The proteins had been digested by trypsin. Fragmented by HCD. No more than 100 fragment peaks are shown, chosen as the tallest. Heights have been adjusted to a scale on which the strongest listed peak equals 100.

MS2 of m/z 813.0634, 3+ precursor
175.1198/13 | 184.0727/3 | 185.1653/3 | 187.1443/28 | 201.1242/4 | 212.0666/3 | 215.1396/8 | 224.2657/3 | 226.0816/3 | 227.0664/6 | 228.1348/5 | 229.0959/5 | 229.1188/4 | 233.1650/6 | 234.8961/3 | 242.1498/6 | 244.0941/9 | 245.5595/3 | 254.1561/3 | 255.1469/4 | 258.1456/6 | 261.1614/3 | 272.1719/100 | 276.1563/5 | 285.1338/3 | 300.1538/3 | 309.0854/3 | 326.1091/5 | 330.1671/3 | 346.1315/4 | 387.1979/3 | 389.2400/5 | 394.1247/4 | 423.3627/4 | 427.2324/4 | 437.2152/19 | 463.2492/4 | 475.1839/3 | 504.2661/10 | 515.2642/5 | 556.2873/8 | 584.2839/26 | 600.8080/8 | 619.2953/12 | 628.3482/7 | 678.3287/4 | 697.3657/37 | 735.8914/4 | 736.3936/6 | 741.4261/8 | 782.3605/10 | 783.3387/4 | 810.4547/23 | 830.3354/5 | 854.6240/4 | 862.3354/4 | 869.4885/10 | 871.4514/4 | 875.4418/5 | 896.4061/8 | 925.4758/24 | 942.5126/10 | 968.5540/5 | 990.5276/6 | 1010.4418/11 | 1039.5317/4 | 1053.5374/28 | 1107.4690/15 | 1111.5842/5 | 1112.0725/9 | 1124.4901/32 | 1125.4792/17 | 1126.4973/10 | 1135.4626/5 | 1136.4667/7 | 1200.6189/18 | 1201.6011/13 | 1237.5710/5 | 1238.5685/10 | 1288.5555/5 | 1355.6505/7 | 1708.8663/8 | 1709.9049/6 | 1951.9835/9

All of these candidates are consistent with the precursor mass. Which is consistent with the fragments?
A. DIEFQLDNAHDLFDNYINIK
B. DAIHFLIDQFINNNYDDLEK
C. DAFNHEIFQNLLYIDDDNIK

B

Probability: 0.99
Fragment ions:
258.1456: y2-H2O
276.1563: y2
300.1538: b3
389.2400: y3
394.1247: int(YDD)
437.2152: b4
463.2492: b8^2
504.2661: y4
556.2873: a5
584.2839: b5
600.8080: b10^2
619.2953: y5
697.3657: b6
782.3605: y6
810.4547: b7
896.4061: y7
925.4758: b8
1010.4418: y8
1053.5374: b9
1107.4690: y9-NH3
1124.4901: y9
1200.6189: b10
1237.5710: y10